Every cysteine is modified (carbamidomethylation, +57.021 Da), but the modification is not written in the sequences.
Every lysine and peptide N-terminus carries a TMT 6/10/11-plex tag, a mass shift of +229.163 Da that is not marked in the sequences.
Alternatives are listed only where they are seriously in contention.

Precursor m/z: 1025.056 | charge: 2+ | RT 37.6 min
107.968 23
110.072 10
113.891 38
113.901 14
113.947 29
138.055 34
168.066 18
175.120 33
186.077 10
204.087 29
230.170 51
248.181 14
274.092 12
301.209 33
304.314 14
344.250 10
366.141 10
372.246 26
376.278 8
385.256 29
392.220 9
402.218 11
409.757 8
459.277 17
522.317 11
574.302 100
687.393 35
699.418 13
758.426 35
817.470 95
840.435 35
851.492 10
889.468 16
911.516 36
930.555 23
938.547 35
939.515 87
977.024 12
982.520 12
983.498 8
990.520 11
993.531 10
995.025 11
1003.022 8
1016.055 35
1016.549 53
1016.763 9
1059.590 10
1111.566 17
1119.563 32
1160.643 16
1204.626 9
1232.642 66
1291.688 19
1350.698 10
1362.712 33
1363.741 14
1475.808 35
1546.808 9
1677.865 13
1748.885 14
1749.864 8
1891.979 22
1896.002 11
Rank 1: AASDIAMTELPPTHPIR - confident
Calculated mass: 2048.0928 Da; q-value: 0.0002; From protein: 14-3-3 protein epsilon (Ywhae, P62260); Residues: 154-170; Taxon: Rattus norvegicus; Order not fixed by the main ion series: P11-T13, P15-I16
Interpreted peaks: y1 at 175.12; y3 at 385.26; y4 at 522.32; y7 at 817.47; y8 at 930.56; y9 at 1059.59; y10 at 1160.64; y11 at 1291.69; y12 at 1362.71; y13 at 1475.81; y15 at 1677.87; b1 at 301.21; b2 at 372.25; b3 at 459.28; b4 at 574.30; b5 at 687.39; b6 at 758.43; b7 at 889.47; b8 at 990.52; b9 at 1119.56; b10 at 1232.64; a2 at 344.25; prec-H2O++ at 1016.06; prec-NH3++ at 1016.55; imm. H at 110.07; tag ion at 230.17

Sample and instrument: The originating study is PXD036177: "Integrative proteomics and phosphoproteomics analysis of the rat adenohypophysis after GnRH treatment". The sample originates from Rattus norvegicus. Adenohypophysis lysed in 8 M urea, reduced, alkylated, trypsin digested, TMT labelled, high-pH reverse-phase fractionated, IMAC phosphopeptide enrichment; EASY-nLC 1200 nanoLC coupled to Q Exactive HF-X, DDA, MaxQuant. Sample details: material: adenohypophysis; multiplexed conditions: negative control and GnRH (gonadorelin) treated. Enzyme: trypsin. Fragmentation technique: HCD.